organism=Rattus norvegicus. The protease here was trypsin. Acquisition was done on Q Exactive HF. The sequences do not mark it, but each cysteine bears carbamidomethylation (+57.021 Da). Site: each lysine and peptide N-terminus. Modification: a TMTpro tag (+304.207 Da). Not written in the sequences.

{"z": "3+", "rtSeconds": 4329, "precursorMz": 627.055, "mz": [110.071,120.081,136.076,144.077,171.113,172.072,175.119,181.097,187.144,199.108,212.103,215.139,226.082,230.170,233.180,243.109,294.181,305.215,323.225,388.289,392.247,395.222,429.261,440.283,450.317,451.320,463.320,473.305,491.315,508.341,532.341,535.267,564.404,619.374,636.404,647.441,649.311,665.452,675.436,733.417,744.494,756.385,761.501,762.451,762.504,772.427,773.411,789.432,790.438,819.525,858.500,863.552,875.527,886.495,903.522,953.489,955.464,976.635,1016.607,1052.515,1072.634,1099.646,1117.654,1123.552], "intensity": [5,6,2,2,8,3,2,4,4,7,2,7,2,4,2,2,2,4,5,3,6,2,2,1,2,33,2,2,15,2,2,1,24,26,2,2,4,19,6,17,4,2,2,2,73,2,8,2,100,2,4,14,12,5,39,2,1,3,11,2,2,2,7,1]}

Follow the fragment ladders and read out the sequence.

Converting the precursor at m/z 627.055 (3+) to neutral mass gives 1878.143 Da.

y-ion series, C-terminus onward, starting at 19.018 (water plus a proton):
y1 451.320: +432.302 = K(+304.21)
y2 564.404: +113.084 = L/I
y3 665.452: +101.048 = T
y4 762.504: +97.052 = P
y5 863.552: +101.048 = T
y6 976.635: +113.083 = L/I
Mass difference, last y ion to MH+: 902.52 = unidentified residues

b series, read from the N-terminus, beginning at a proton (1.007):
b1 392.247: +391.240 = S with the terminal +304.21
b2 491.315: +99.068 = V
b3 619.374: +128.059 = Q
b4 733.417: +114.043 = N
b5 790.438: +57.021 = G
b6 903.522: +113.084 = L/I
b7 1016.607: +113.085 = L/I
b8 1117.654: +101.047 = T

The peptide matched here is SVQNGLLTPTLK; its mass is calculated as 1878.144 Da. These steps cannot tell L from I.

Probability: 0.99
Matched peaks: 451.320 y1, 564.404 y2, 665.452 y3, 762.504 y4, 863.552 y5, 976.635 y6, 392.247 b1, 491.315 b2, 619.374 b3, 733.417 b4, 790.438 b5, 903.522 b6, 1016.607 b7, 1117.654 b8, 647.441 y3-H2O, 744.494 y4-H2O, 473.305 b2-H2O, 772.427 b5-H2O, 773.411 b5-NH3, 886.495 b6-NH3, 1099.646 b8-H2O, 463.320 a2, 875.527 a6, 144.077 internal NG-CO, 171.113 internal GL, 172.072 internal NG, 181.097 internal TP-H2O, 187.144 internal LT-CO, 199.108 internal TP, 215.139 internal LT, 243.109 internal QN, 305.215 cleaved tag